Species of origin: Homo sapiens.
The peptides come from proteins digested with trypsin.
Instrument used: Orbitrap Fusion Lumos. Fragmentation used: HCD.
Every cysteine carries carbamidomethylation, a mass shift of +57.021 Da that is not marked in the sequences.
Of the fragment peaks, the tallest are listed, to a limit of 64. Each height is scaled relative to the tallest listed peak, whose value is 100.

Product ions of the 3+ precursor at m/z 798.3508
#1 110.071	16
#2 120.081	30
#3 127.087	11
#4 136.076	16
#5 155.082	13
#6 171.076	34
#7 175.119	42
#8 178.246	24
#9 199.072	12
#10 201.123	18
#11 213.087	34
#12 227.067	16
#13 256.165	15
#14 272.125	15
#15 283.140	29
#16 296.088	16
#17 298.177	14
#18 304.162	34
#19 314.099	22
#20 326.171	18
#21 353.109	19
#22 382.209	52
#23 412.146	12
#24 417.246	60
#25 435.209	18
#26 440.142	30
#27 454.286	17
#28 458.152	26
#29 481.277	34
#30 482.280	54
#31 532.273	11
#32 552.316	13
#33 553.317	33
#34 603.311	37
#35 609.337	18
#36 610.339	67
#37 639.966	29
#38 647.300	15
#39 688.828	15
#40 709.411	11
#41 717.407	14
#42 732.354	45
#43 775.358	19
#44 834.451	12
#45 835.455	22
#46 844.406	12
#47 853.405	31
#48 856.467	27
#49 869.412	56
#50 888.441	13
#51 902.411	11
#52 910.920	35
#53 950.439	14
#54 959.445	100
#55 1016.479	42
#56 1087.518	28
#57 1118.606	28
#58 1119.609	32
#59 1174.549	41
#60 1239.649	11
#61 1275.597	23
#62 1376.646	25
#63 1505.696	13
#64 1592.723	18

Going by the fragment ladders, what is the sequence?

Taking the precursor at m/z 798.3508 with its charge of 3+, we get a neutral mass of 2392.031 Da.

From the C-terminus, the y series, with water plus one proton (19.018) as its origin:
y1 175.119: +156.101 = R
y2 304.162: +129.043 = E
y3 417.246: +113.084 = L/I
y4 532.273: +115.027 = maybe D
y5 603.311: +71.038 = A
y6 732.354: +129.043 = E
y7 869.412: +137.058 = H
y8 1016.479: +147.067 = F
y9 1087.518: +71.039 = A
y10 1174.549: +87.031 = S
y11 1275.597: +101.048 = T
y12 1376.646: +101.049 = T
y13 1505.696: +129.050 = E
y14 1592.723: +87.027 = S
Step from the last y ion to MH+: 800.31 = residues not identified by this step

Together the steps give [800.31 Da]SETTSAFHEA[115.027 Da]LER, with each open stretch written as its mass. I and L are not distinguished.

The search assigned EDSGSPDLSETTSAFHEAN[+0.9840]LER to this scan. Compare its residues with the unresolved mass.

800.31: EDSGSPDL, 800.319 by calculation
115.027: N[+0.9840], 115.027 by calculation
Peptide mass: 2392.030 Da (calculated).

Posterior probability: 99%
Matched peaks:
110.07: imm H
120.08: imm F
175.12: y(1)
201.12: int. LS
213.09: int. PD
227.07: b(2)-H2O
304.16: y(2)
314.10: b(3)-H2O
326.17: int. PDL
417.25: y(3)
435.21: y(7)++
458.15: b(5)-H2O
532.27: y(4)
603.31: y(5)
688.83: y(12)++
732.35: y(6)
844.41: y(15)-H2O++
853.41: y(15)++
869.41: y(7)
902.41: y(16)-NH3++
910.92: y(16)++
950.44: y(17)-H2O++
959.45: y(17)++
1016.48: y(8)
1087.52: y(9)
1174.55: y(10)
1275.60: y(11)
1376.65: y(12)
1505.70: y(13)
1592.72: y(14)